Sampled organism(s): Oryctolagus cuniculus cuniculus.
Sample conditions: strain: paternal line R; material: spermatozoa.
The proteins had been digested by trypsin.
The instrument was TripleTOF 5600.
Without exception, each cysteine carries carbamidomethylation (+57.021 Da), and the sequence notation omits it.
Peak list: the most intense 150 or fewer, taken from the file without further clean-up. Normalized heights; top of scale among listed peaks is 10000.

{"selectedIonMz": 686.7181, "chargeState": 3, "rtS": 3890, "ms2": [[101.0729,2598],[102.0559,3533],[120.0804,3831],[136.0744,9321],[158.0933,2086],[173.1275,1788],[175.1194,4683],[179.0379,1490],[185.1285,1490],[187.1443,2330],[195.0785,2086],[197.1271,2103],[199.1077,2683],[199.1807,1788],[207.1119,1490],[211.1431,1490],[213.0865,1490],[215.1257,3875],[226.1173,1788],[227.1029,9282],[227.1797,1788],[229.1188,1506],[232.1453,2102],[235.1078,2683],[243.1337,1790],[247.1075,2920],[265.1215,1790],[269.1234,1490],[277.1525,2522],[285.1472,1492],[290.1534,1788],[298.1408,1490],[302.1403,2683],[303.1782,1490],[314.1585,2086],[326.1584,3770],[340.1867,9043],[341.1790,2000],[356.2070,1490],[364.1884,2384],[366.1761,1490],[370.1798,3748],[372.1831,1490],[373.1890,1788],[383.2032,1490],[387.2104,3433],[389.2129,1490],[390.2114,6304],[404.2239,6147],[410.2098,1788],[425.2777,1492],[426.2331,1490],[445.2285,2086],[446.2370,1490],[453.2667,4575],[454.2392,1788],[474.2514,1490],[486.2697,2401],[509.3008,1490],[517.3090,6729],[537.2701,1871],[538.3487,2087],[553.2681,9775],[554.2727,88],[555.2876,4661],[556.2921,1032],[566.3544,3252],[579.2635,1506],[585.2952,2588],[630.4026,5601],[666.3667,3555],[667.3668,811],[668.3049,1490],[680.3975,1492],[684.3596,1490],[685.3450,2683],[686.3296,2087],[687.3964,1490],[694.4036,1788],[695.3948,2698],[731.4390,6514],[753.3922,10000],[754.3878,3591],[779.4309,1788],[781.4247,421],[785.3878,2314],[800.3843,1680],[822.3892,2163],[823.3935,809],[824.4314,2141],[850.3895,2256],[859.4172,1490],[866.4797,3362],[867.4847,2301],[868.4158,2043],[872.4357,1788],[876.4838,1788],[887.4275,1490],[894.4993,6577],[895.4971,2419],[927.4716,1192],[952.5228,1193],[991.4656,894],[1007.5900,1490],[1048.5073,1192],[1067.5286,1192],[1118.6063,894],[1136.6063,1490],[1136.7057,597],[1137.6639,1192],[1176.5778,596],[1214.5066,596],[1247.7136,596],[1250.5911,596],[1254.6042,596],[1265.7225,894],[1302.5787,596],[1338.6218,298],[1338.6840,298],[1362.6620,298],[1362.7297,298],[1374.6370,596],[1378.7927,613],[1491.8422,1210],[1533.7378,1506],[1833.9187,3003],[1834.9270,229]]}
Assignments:
| m/z | ion |
|---|---|
| 175.12 | y1 +R |
| 303.18 | y2 +Q |
| 404.22 | y3 +T |
| 517.31 | y4 +L |
| 630.40 | y5 +L |
| 731.44 | y6 +T |
| 894.50 | y7 +Y |
| 1007.59 | y8 +I |
| 1491.84 | y12 |
| 680.40 | b7 |
| 158.09 | y1-NH3 |
| 876.48 | y7-H2O |
| 1118.61 | y9-H2O |
| 101.07 | a2 |
| 340.19 | internal-PEI |
| 566.35 | internal-PEILI |
| 695.39 | internal-PEILIE |
| 102.06 | imm E |
| 136.07 | imm Y |
| 895.50 | y7 isotope |
Best match: AGVPEILIEEIYTLLTQR, probability 0.99
Modifications: none
Molecular formula: C94H156N22O29
Calculated mass: 2057.1409 Da
Mass error: -4.1 ppm
Cleavages seen: 10 of 17
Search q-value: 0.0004
Source protein: Spermatogenesis-associated protein 4 (SPATA4, G1T5N8)
Position in protein: 138-155
Observed mass: 2057.132 Da